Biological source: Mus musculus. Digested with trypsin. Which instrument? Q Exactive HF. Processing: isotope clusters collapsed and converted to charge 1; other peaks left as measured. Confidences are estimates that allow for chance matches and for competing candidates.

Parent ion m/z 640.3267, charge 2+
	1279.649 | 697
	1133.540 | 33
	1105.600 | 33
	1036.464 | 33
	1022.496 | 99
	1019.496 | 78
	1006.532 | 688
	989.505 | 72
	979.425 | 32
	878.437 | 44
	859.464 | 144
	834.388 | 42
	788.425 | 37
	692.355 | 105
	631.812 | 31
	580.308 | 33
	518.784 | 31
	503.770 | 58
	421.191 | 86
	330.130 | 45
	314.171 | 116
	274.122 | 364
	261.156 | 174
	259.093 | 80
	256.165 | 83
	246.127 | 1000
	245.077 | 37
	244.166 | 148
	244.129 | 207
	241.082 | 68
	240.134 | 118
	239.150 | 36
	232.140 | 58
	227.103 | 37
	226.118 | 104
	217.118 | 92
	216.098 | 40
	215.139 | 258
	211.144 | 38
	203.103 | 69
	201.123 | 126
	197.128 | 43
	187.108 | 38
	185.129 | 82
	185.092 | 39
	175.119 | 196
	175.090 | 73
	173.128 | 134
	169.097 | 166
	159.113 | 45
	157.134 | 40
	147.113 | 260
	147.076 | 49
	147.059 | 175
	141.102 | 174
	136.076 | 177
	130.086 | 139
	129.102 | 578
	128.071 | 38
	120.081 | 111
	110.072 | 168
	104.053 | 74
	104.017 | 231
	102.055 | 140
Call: C[Propionamide]VFALREENK
Match confidence: 90%
Alternative assignments: none close
Modifications: propionamide on C1
Calculated monoisotopic mass: 1278.6391 Da
Precursor mass error: -0.2 ppm
Bond coverage: 6 of 9
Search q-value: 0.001
Protein's organism: Mus musculus
Observed mass: 1278.639 Da
Stretches of unproven order: L5-E8
Assignments: y1 (147.11), y2 (261.16), y6 (788.43), y7 (859.46), y8 (1006.53), y8++ (503.77), y9 (1105.60), b2 (274.12), b3 (421.19), b8 (1019.50), b9 (1133.54), y1-H2O (129.10), y1-NH3 (130.09), y2-NH3 (244.13), y8-NH3 (989.51), a1 (147.06), a2 (246.13), precursor-NH3++ (631.81), precursor (1279.65), int. AL-CO (157.13), int. AL (185.13), int. EE-H2O (241.08), int. EE (259.09), Imm-E (102.06), Imm-F (120.08)